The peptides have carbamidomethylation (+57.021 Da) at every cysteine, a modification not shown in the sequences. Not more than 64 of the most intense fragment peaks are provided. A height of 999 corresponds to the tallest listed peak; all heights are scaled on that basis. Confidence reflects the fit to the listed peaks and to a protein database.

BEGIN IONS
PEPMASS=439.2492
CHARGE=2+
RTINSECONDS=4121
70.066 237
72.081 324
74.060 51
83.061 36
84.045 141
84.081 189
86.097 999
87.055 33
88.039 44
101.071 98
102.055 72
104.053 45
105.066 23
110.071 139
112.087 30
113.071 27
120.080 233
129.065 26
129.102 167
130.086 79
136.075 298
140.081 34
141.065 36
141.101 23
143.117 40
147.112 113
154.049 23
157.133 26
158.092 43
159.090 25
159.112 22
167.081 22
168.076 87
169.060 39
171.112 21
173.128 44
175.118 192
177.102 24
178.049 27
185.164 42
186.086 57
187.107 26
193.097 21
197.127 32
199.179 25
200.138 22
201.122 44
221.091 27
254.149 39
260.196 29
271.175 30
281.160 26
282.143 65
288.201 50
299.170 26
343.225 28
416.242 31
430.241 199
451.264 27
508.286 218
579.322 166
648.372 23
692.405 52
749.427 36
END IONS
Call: QGLAGYLR (confidence 99%)
Monoisotopic mass: 876.4818 Da; Cleavages seen: 7 of 7; Measured neutral mass: 876.484 Da
Fragment annotation:
Imm-Q-NH3: 84.045
Imm-L/I: 86.097
a1: 101.071
Imm-R-NH3: 112.087
AG internal: 129.065
Imm-Y: 136.075
GL-CO internal: 143.117
a2: 158.092
b2-H2O: 168.076
b2-NH3: 169.060
GL internal: 171.112
y1: 175.118
b2: 186.086
GY-CO internal: 193.097
GY internal: 221.091
a3: 271.175
b3-H2O: 281.160
b3-NH3: 282.143
y2: 288.201
b3: 299.170
parent-H2O++: 430.241
y3: 451.264
y4: 508.286
y5: 579.322
y6: 692.405
y7: 749.427

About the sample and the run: The sample is from Sparus aurata. Sample conditions: material: skin mucus; treatment: hypoxia. The peptides result from digestion with trypsin. Instrument for these spectra: Q Exactive.